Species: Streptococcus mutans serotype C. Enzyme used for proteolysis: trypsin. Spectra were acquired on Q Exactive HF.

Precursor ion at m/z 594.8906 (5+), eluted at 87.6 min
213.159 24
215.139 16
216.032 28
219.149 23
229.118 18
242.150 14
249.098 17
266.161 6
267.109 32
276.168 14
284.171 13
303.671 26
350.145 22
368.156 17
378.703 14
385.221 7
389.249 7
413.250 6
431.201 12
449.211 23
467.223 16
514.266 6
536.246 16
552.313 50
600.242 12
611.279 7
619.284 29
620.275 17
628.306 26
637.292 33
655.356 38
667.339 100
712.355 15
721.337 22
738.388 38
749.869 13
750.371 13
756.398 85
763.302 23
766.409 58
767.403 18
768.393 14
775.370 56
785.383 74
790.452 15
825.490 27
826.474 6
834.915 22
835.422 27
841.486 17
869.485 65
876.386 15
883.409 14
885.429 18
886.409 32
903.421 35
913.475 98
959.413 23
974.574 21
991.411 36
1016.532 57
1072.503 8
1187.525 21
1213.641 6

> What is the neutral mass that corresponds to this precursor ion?
With 1.00728 as the proton mass, (m/z − 1.00728) × 5 = 2969.417 Da.

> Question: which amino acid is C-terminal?
Lysine, i.e. K.

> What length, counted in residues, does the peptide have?
25 residues.

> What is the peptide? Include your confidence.
EHTVSTLDLYAEHFDPVLQFNETHK (almost certain, 99%)

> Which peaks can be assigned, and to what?
249.098: b2-H2O
266.161: y2-H2O
267.109: b2
284.171: y2
350.145: b3-H2O
368.156: b3
385.221: y3
449.211: b4-H2O
467.223: b4
514.266: y4
536.246: b5-H2O
611.279: y5-NH3
619.284: b16(3+)
628.306: y5
637.292: b6-H2O
750.371: b7-H2O
768.393: b7
775.370: y6
835.422: y21(3+)
883.409: b8
885.429: y7-H2O
886.409: y7-NH3
903.421: y7
1016.532: y8
Likely interfering peptide: VRVNADTIFVDYLTR, charge 3, m/z 594.66; its peaks: y2 276.168, y3 389.249, y4 552.313, b6 655.356, y5 667.339, b7 756.398, y6 766.409, b8 869.485, y7 913.475